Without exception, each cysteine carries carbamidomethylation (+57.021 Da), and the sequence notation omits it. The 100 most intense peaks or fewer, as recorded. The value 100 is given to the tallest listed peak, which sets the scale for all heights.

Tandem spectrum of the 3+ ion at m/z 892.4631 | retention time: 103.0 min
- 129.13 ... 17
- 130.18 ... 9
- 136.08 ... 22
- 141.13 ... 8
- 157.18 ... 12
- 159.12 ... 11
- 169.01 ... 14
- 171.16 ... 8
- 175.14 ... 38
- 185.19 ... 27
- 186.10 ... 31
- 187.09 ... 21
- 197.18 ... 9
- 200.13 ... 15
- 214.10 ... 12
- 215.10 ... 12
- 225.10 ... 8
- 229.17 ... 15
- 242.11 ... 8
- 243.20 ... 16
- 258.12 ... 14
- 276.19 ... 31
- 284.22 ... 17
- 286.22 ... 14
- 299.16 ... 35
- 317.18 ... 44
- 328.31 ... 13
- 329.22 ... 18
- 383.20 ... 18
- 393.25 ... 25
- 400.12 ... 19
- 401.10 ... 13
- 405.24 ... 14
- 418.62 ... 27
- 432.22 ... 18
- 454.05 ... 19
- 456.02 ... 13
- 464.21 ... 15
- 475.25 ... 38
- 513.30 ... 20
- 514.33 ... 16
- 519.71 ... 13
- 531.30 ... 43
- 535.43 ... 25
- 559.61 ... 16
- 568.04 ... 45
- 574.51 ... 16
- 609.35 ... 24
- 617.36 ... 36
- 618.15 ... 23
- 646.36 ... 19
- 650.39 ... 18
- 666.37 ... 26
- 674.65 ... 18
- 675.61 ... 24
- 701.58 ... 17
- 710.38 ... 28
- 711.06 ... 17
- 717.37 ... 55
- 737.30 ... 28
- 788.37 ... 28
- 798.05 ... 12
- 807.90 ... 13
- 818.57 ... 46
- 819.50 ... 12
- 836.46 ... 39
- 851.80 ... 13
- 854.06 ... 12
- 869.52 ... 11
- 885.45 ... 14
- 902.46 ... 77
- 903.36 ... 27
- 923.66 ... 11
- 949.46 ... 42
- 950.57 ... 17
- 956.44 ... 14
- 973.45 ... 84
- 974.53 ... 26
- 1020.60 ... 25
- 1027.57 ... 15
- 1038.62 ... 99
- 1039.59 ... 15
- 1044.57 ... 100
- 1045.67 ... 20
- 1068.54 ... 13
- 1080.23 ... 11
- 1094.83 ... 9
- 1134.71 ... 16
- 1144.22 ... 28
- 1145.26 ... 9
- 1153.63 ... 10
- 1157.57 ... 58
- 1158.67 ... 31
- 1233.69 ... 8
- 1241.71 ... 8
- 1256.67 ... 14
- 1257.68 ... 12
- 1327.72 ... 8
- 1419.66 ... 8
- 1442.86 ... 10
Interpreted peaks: 175.14 y1+ +R; 317.18 y3+ +AA; 159.12 y3++; 432.22 y4+ +D; 531.30 y5+ +V; 646.36 y6+ +D; 717.37 y7+ +A; 788.37 y8+ +A; 902.46 y9+ +N; 973.45 y10+ +A; 1044.57 y11+ +A; 1157.57 y12+ +L; 1256.67 y13+ +V; 1327.72 y14+ +A; 1442.86 y15+ +D; 185.19 b2+ +AL; 393.25 b4+ +HA; 197.18 b4++; 464.21 b5+ +A; 535.43 b6+ +A; 650.39 b7+ +D; 737.30 b8+ +S; 836.46 b9+ +V; 949.46 b10+ +L; 475.25 b10++; 1020.60 b11+ +A; 1134.71 b12+ +N; 568.04 b12++; 1233.69 b13+ +V; 617.36 b13++; 1419.66 b15+ +DA; 710.38 b15++; 229.17 y2-NH3+; 299.16 y3-H2O+; 513.30 y5-H2O+; 885.45 y9-NH3+; 956.44 y10-NH3+; 157.18 a2+; 903.36 y9+ M+1; 950.57 b10+ M+1; 974.53 y10+ M+1; 1045.67 y11+ M+1; 1158.67 y12+ M+1; 1257.68 y13+ M+1
Candidate: ALHAAADSVLANVDAVLAANAADVDAAR [99%]
Monoisotopic mass: 2674.3675 Da; Precursor mass error: +0.0 ppm; Explained intensity: 57%; From protein: Gamma-glutamyl phosphate reductase (proA, A0R115); Location: 49-76; Neutral mass: 2674.367 Da

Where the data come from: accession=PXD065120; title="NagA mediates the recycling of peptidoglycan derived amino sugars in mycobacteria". Taxonomy: Mycolicibacterium smegmatis. Sample details: material: whole cells; medium: Middlebrook 7H9; time: mid-exponential phase (OD600 0.8); genotype: nagA deletion mutant. Digestion enzyme: trypsin. The measurements were made on Orbitrap Fusion. Low-resolution MS/MS; allow 0.5 m/z on fragment masses.